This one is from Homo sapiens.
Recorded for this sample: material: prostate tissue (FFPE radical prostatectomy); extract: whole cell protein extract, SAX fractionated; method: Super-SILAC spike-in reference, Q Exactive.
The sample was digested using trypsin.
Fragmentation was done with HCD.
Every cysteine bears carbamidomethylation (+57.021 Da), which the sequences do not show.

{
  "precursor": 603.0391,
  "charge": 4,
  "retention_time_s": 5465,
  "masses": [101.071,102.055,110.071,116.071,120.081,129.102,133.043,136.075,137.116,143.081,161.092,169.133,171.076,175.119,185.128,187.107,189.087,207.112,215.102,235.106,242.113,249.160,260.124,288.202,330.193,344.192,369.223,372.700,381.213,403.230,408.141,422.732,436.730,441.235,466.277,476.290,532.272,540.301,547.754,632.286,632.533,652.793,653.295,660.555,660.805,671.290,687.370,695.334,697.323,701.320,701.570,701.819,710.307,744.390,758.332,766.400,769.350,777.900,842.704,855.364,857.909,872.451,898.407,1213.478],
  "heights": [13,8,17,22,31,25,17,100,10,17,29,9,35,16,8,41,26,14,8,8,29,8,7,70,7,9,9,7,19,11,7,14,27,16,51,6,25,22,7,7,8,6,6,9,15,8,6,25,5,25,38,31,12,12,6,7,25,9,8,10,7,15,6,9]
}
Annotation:
ion	m/z
Q immonium	101.071
E immonium	102.055
H immonium	110.071
F immonium	120.081
C(cam) immonium	133.043
Y immonium	136.075
y1	175.119
y2	288.202
b5^2+	344.192
b6^2+	372.700
y3	403.230
internal YED	408.141
b7^2+	436.730
b3	441.235
y4	532.272
b4	540.301
y10^2+	671.290
b5	687.370
y5	695.334
b6	744.390
y12^2+	769.350
b13^2+	777.900
y6	855.364
b14^2+	857.909
b7	872.451
y9	1213.478
Suggested sequence: FRHVFGQPVKN[Deamidated]DQCYEDIR (more likely than not, 70%); FRHVFGQPVKNDQ[Deamidated]CYEDIR (less likely, 25%)
Localization is not certain.
From protein: Coronin-1B (CORO1B, Q9BR76)
Neutral mass: 2408.127 Da